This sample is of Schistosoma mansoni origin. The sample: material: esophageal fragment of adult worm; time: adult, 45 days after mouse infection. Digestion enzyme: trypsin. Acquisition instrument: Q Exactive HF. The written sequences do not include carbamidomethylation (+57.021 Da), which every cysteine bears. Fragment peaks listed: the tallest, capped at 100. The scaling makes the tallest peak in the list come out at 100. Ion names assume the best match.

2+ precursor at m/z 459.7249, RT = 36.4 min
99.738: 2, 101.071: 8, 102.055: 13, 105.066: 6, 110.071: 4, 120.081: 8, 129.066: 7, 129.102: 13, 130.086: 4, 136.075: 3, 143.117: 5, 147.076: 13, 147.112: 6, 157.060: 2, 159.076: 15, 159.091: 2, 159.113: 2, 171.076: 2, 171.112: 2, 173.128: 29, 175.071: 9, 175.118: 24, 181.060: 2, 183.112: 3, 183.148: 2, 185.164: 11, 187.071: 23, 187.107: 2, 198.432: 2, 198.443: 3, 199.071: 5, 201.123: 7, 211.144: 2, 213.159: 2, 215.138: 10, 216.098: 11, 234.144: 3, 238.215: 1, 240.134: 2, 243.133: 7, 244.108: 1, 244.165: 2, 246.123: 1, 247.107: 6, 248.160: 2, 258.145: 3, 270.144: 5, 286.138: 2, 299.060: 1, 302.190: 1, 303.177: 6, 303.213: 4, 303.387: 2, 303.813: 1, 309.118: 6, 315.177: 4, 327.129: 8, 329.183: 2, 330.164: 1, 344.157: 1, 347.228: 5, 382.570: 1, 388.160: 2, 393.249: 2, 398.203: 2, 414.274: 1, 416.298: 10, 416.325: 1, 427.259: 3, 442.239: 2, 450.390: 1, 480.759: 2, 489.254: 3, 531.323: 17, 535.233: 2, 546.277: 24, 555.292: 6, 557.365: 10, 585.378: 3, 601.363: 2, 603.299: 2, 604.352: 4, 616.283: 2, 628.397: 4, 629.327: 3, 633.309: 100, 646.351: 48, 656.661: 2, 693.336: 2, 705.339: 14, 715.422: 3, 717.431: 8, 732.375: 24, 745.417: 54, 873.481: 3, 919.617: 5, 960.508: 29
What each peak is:
y_1 +R 175.12
y_3 +GA 303.18
y_4 +W 489.25
y_5 +G 546.28
y_6 +S 633.31
y_7 +V 732.38
b_2 +DA 187.07
b_3 +V 286.14
a_2 159.08
a_3 258.15
int(SGWG) 388.16
immonium W 159.09
Best hit: DAVSGWGAR
Probability: 99%
Alternatives: none found
Mods: none | Elemental formula: C39H59N13O13 | Calculated monoisotopic mass: 917.4355 Da | Precursor mass error: -0.3 ppm | Taxon: Schistosoma mansoni | Order taken from the database: D1-A2, G7-A8
Probably mixed in: SSLESQVDDLKR/3 at m/z 459.57, with b_2 175.07, y_2 303.21, y_3 416.30, y_4 531.32, y_5 646.35, y_6 745.42, y_7 873.48, y_8 960.51